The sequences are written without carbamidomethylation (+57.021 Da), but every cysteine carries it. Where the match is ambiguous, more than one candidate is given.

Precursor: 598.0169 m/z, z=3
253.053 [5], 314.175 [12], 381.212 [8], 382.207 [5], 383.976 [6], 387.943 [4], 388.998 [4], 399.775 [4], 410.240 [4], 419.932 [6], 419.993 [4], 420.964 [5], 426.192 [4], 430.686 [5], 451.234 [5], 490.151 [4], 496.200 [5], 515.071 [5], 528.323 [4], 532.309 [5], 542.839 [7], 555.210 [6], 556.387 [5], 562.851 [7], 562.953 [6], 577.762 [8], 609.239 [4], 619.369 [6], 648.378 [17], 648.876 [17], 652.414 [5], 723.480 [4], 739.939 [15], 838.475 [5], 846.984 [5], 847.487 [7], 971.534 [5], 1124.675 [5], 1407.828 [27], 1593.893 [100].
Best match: VVDALGNPIDGKGPIKAK [90%]
Modifications: none | Theoretical neutral mass: 1791.0254 Da | Cleavages seen: 6 of 17 | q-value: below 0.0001 | Species: Brucella abortus | Residues the ladder does not order: L5-G6, N7-G13, P14-K18
Identified fragments:
314.175  b3
382.207  int LGNP
556.387  y5
619.369  y12 2+
739.939  y15 2+
838.475  y17-NH3 2+
846.984  y17 2+
847.487  y17 2+ 13C
1407.828  y14
1593.893  y16

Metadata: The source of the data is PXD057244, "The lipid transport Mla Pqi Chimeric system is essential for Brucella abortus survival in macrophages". The material is from Brucella abortus. Cells lysed with DDM buffer and sonicated; avidin blocking; MpcA-StrepTag affinity purification on MagStrep XT beads; FASP tryptic digestion; LC-MS/MS on a timsTOF Pro. Experimental condition: material: cell lysate; extract: Strep-tag affinity pull-down of MpcA (MagStrep XT beads). Proteins were cut into peptides with trypsin. Data acquired on timsTOF Pro.